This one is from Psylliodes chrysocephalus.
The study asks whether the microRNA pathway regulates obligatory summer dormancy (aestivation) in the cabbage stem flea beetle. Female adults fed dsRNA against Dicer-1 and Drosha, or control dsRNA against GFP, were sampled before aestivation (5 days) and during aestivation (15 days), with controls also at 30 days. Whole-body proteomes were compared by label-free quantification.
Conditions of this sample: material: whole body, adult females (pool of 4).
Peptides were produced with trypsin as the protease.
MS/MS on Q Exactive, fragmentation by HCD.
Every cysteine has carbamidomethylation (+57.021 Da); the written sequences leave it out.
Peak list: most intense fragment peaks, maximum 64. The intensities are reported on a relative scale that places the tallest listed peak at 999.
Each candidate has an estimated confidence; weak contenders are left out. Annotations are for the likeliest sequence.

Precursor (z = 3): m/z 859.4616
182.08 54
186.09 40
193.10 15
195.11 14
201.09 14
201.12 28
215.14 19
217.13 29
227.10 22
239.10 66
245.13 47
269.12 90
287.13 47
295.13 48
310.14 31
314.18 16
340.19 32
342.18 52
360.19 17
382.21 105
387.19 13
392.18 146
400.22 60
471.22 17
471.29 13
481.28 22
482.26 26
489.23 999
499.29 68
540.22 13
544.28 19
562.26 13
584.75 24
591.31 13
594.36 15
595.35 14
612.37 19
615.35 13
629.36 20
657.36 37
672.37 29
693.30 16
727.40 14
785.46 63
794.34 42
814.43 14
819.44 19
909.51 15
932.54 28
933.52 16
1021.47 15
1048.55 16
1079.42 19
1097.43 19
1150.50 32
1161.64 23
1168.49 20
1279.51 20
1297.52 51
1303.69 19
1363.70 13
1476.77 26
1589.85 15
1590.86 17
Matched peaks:
295.13 → y2
392.18 → y3
489.23 → y4
186.09 → b2
287.13 → b3
400.22 → b4
499.29 → b5
612.37 → b6
727.40 → b7
814.43 → b8
1303.69 → b12
471.22 → y4-H2O
269.12 → b3-H2O
382.21 → b4-H2O
481.28 → b5-H2O
482.26 → b5-NH3
594.36 → b6-H2O
595.35 → b6-NH3
909.51 → b9-H2O
471.29 → a5
195.11 → int. PP
215.14 → int. TL
217.13 → int. PF-CO
227.10 → int. PE
245.13 → int. PF
340.19 → int. PEL
342.18 → int. PPF
544.28 → int. PELFG
657.36 → int. PELFGL
Rank 1: NATLVLDSLTQFKPELFGLPPFE
Confidence in the match: confident
Next best: none
PTMs: none | Theoretical neutral mass: 2575.3574 Da | Error: +2.2 ppm | Cleavages seen: 11 of 22 | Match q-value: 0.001 | Observed mass: 2575.363 Da
Looks chimeric with: SLADEMDSTFAELAGY (2+), giving y1 182.08, b2 201.12, y2 239.10, y3 310.14, b4 387.19, b11 1168.49, b12 1297.52